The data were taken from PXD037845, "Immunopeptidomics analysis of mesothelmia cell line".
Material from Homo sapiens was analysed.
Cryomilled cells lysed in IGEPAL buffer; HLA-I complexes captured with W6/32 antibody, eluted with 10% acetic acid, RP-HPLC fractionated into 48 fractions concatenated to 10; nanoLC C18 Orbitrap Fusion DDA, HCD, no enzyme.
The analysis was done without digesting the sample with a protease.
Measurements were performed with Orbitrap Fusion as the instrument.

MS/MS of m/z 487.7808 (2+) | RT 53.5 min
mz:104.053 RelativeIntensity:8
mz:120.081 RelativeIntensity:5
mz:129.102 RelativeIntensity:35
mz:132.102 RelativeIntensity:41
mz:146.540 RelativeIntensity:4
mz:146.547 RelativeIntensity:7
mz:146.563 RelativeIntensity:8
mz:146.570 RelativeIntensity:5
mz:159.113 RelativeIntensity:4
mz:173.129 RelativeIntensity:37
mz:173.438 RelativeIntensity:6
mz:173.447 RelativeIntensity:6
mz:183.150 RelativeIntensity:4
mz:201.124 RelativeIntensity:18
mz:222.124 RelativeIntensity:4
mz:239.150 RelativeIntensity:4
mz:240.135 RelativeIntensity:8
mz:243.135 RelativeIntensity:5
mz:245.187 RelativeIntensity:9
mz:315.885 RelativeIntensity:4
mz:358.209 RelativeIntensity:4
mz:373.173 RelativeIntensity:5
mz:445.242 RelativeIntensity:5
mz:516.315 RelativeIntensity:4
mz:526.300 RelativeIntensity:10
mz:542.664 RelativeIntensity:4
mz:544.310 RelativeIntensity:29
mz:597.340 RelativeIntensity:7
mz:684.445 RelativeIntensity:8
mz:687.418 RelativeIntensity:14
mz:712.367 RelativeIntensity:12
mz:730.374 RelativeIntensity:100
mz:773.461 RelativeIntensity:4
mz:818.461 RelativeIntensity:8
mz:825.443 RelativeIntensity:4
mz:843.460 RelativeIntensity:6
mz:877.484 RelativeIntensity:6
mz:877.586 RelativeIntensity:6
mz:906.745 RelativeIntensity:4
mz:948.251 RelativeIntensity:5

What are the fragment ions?
  132.102 y_1
  239.150 b_2-H2O
  240.135 b_2-NH3
  245.187 y_2
  358.209 b_3
  373.173 int SVAD
  445.242 b_4
  516.315 a_5
  526.300 b_5-H2O
  544.310 b_5
  597.340 b_6-H2O
  712.367 b_7-H2O
  730.374 b_7
  825.443 b_8-H2O
  843.460 b_8

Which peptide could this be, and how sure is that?
KQTSVADLL (0.99)

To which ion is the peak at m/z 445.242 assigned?
m/z 445.242 is b_4: the first 4 residues (KQTS), charge 1+.

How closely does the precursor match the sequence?
Since the calculated m/z is 487.7795, the error works out to +2.7 ppm.

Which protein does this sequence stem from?
Ubiquitin thioesterase OTUB1 (OTUB1, Q96FW1), residues 151 to 159.